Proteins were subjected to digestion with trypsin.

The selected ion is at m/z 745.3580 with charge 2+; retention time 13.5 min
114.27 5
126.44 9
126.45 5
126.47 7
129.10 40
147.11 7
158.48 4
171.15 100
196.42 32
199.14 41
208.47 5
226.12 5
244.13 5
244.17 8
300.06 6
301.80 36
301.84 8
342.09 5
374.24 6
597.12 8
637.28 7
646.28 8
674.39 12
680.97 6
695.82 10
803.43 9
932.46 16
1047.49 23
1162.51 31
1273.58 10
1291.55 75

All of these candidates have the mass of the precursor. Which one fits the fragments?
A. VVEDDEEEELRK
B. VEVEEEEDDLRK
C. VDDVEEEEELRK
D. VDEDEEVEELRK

A, which is VVEDDEEEELRK.

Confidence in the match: near certain
Matched peaks:
147.11 y_1
674.39 y_5
803.43 y_6
932.46 y_7
1047.49 y_8
1162.51 y_9
1291.55 y_10
646.28 y_10++
695.82 y_11++
199.14 b_2
129.10 y_1-H2O
1273.58 y_10-H2O
637.28 y_10-H2O++
171.15 a_2